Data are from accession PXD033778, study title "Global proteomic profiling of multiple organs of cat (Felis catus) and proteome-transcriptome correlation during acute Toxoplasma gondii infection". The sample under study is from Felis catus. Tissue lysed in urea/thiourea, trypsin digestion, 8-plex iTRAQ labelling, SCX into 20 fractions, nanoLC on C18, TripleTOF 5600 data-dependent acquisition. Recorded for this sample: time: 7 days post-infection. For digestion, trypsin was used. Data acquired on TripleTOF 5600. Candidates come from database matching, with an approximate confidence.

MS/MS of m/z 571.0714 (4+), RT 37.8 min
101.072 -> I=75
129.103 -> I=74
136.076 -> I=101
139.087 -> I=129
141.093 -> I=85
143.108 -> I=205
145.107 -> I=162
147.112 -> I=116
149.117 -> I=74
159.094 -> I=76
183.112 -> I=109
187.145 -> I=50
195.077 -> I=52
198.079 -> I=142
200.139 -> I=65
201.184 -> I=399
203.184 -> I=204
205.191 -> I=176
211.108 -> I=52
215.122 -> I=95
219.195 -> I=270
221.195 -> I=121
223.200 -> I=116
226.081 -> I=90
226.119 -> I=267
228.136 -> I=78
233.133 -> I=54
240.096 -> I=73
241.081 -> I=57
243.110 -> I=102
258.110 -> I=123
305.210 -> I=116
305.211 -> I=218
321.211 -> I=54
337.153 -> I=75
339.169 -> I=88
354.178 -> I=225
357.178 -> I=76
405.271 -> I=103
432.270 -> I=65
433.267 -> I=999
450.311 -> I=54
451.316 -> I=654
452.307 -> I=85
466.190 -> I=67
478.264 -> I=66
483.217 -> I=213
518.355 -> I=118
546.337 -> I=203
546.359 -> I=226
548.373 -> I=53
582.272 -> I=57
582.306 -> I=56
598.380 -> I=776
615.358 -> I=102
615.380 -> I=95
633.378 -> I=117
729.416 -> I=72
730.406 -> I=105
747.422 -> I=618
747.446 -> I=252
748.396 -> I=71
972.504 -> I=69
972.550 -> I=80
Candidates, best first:
* [+304.2054]-QLSNPQQEVQNIFK[+304.2054], probability 99%
Molecular formula: C87[13C]14H165N27[15N]2O30; Monoisotopic mass: 2280.2688 Da; Precursor mass error: -5.4 ppm; Backbone bonds with an ion: 7 of 13; Source protein: AP-2 complex subunit alpha (AP2A2, A0ABI7W4J1); Residues: 839-852; Precursor neutral mass: 2280.256 Da
Annotation: 305.210: cleaved tag | 405.271: a_1 | 433.267: b_1 | 451.316: y_1 | 483.217: int PQQE | 518.355: a_2 | 546.359: b_2 | 598.380: y_2 | 615.380: b_3-H2O | 633.378: b_3 | 729.416: b_4-H2O | 730.406: b_4-NH3 | 747.422: b_4 | 972.550: b_6